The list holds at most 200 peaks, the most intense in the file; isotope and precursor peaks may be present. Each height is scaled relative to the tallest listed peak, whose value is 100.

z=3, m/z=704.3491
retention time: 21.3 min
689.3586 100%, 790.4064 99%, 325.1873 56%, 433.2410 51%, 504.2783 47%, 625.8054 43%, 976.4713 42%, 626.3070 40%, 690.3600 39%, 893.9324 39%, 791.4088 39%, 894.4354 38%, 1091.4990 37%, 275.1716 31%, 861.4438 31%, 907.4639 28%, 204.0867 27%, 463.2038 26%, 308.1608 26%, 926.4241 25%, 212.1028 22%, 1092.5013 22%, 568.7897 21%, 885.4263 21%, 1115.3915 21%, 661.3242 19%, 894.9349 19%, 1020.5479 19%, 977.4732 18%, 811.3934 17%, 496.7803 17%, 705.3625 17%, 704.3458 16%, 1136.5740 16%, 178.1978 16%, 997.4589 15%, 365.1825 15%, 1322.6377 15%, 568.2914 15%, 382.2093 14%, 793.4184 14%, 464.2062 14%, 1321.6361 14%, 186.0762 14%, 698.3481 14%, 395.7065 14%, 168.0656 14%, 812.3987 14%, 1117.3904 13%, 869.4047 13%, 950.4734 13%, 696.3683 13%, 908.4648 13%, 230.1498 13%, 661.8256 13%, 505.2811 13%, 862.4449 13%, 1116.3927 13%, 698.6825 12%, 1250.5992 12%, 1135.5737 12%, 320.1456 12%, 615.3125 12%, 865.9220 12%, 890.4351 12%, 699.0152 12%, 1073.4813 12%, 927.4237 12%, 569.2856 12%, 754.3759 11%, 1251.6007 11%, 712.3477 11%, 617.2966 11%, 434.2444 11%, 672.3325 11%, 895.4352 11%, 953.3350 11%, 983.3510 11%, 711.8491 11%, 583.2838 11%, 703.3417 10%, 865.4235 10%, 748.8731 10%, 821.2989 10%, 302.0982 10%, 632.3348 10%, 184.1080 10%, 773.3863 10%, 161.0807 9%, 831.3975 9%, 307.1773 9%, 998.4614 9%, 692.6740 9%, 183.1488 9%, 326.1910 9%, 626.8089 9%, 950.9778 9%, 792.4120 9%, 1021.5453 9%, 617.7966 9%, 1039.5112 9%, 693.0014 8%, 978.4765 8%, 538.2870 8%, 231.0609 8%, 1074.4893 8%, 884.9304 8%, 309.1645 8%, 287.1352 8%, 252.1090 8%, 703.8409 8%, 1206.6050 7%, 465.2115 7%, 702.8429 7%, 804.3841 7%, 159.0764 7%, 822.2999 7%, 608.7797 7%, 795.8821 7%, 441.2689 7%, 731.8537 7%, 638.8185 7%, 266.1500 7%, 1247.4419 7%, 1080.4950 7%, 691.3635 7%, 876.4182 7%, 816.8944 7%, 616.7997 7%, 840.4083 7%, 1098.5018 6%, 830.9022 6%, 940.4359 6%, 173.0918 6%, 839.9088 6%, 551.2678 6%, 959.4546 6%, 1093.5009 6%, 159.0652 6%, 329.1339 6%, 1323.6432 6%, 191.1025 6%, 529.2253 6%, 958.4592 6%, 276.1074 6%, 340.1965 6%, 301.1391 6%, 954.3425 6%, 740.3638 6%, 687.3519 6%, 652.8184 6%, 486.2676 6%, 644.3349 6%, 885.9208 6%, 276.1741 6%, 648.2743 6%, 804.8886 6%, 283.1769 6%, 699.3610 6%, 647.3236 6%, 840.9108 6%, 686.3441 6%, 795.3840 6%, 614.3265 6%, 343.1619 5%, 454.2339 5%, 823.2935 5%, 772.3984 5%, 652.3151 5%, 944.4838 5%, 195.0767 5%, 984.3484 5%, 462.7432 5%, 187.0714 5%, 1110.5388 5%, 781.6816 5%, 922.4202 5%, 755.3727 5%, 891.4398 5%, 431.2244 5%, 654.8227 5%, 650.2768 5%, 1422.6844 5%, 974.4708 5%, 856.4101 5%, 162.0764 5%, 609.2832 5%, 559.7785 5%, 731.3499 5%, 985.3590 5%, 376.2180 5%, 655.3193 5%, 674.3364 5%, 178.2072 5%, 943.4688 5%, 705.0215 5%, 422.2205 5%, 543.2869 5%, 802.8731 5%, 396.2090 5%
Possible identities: {"NPIGPKGEGGLDDATGQAGTKQ": "99%"}
Chemical formula: C87H143N27O34; Monoisotopic mass: 2110.0291 Da; Mass error: -1.7 ppm; Bond coverage: 16 of 21; From protein: ABM domain-containing protein (LOC112293525, A9T051); Observed mass: 2110.025 Da
Explained peaks: y7 = 689.3586 | y8 = 790.4064 | b3 = 325.1873 | y4 = 433.2410 | y5 = 504.2783 | b13^2 = 625.8054 | y10 = 976.4713 | b13^2 iso1 = 626.3070 | y7 iso1 = 690.3600 | y19^2 = 893.9324 | y8 iso1 = 791.4088 | y19^2 iso1 = 894.4354 | y11 = 1091.4990 | y2 = 275.1716 | y9 = 861.4438 | b10 = 907.4639 | b3-NH3 = 308.1608 | b2 = 212.1028 | y11 iso1 = 1092.5013 | y19-NH3^2 = 885.4263 | b14^2 = 661.3242 | y19^2 iso2 = 894.9349 | b11 = 1020.5479 | y10 iso1 = 977.4732 | precursor^3 = 704.3458 | b12 iso1 = 1136.5740 | b4-NH3 = 365.1825 | b14 iso1 = 1322.6377 | b12^2 = 568.2914 | b4 = 382.2093 | b8 = 793.4184 | b14 = 1321.6361 | precursor-H2O^3 = 698.3481 | y8^2 = 395.7065 | y20^2 = 950.4734 | b10 iso1 = 908.4648 | TK internal = 230.1498 | b14^2 iso1 = 661.8256 | y5 iso1 = 505.2811 | y9 iso1 = 862.4449 | precursor-H2O^3 iso1 = 698.6825 | b13 = 1250.5992 | b12 = 1135.5737 | y6-NH3 = 615.3125 | y18^2 iso1 = 865.9220 | b10-NH3 = 890.4351 | precursor-H2O^3 iso2 = 699.0152 | y11-H2O = 1073.4813 | b13 iso1 = 1251.6007 | b15^2 iso1 = 712.3477 | b13-NH3^2 = 617.2966 | y4 iso1 = 434.2444 | y7-NH3 = 672.3325 | y19^2 iso3 = 895.4352 | b15^2 = 711.8491 | y18^2 = 865.4235 | DDA internal = 302.0982 | y6 = 632.3348 | a2 = 184.1080 | y8-NH3 = 773.3863 | b18-NH3^2 = 831.3975 | b3-H2O = 307.1773 | b3 iso1 = 326.1910 | b13^2 iso2 = 626.8089 | y20^2 iso1 = 950.9778 | y8 iso2 = 792.4120 | b11 iso1 = 1021.5453 | b13-NH3^2 iso1 = 617.7966 | y10 iso2 = 978.4765 | DD internal = 231.0609 | y11-H2O iso1 = 1074.4893 | y19-H2O^2 = 884.9304 | b3-NH3 iso1 = 309.1645 | TGQ internal = 287.1352 | b17^2 = 804.3841 | TG internal = 159.0764 | b17-H2O^2 iso1 = 795.8821 | b16-H2O^2 iso1 = 731.8537 | y7 iso2 = 691.3635 | y17^2 = 816.8944 | b13-H2O^2 = 616.7997 | b18^2 iso1 = 840.4083 | b18-H2O^2 = 830.9022 | AT internal = 173.0918 | b18^2 = 839.9088 | y10-H2O iso1 = 959.4546 | y11 iso2 = 1093.5009 | b14 iso2 = 1323.6432 | y10-H2O = 958.4592 | GPKG internal = 340.1965 | b16^2 = 740.3638 | b14-H2O^2 iso1 = 652.8184 | y5-H2O = 486.2676 | y19-NH3^2 iso1 = 885.9208 | y2 iso1 = 276.1741 | b17^2 iso1 = 804.8886 | GPK internal = 283.1769 | b18^2 iso2 = 840.9108 | b17-H2O^2 = 795.3840 | y6-H2O = 614.3265 | GGLD internal = 343.1619 | b10^2 = 454.2339 | y8-H2O = 772.3984 | b14-H2O^2 = 652.3151 | b2-NH3 = 195.0767 | GE internal = 187.0714 | b10-NH3 iso1 = 891.4398 | y9^2 = 431.2244 | b15 = 1422.6844 | b21-NH3^2 = 974.4708 | y18-H2O^2 = 856.4101 | b12-NH3^2 = 559.7785 | b16-H2O^2 = 731.3499 | y3 = 376.2180 | y9-H2O^2 = 422.2205 | y8^2 iso1 = 396.2090

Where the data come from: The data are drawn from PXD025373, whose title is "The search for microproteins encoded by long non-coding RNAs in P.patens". This one is from Physcomitrium patens. Endogenous peptide extraction as described previously; LC-MS/MS on a Q Exactive HF. Sample conditions: material: gametophore; extract: endogenous peptides. Protease treatment was omitted before the peptides were measured. Acquisition: HCD on Q Exactive HF.